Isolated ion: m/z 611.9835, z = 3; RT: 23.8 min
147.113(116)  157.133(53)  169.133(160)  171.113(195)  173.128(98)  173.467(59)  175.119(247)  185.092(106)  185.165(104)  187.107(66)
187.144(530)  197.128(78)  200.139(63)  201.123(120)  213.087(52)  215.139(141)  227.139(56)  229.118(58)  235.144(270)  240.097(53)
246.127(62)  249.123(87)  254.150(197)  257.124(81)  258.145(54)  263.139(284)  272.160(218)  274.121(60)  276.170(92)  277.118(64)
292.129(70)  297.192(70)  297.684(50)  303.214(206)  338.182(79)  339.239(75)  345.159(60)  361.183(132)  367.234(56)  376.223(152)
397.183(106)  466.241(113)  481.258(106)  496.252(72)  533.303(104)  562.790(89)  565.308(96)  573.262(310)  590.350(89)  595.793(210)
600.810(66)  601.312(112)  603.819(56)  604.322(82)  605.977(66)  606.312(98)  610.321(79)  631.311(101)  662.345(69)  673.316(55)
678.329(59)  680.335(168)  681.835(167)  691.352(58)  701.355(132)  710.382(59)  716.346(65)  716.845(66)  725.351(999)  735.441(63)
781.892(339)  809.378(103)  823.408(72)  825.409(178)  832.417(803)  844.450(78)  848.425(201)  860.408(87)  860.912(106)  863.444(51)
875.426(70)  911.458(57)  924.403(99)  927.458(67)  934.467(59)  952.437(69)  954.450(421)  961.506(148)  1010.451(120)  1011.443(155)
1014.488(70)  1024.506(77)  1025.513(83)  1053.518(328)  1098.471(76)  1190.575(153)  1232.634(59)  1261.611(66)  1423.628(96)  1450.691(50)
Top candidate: GITISTAHVEYETEKR
P(correct): 0.99
Next best: none found
Mods: none
Elemental formula: C79H128N22O28
Calculated monoisotopic mass: 1832.9268 Da
Intensity explained: 51%
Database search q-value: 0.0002
Fragment matches: 175.119 is y1 +R | 303.214 is y2 +K | 533.303 is y4 +TE | 662.345 is y5 +E | 825.409 is y6 +Y | 954.450 is y7 +E | 1053.518 is y8 +V | 1190.575 is y9 +H | 595.793 is y9(2+) | 1261.611 is y10 +A | 631.311 is y10(2+) | 681.835 is y11(2+) +T | 725.351 is y12(2+) +S | 781.892 is y13(2+) +I | 832.417 is y14(2+) +T | 171.113 is b2 +GI | 272.160 is b3 +T | 673.316 is y11-NH3(2+) | 716.346 is y12-H2O(2+) | 823.408 is y14-H2O(2+) | 254.150 is b3-H2O | 367.234 is b4-H2O | 605.977 is parent-H2O(3+) | 606.312 is parent-NH3(3+) | 173.128 is internal IS-CO | 187.144 is internal IT-CO | 197.128 is internal IT-H2O | 201.123 is internal IS | 215.139 is internal IT | 229.118 is internal VE | 258.145 is internal EK | 397.183 is internal STAH | 716.845 is y12-H2O(2+) M+1

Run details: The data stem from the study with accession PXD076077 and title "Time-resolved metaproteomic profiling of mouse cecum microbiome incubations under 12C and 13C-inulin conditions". Proteolysis was carried out with trypsin. Fragmentation by HCD; spectra measured on Orbitrap Fusion.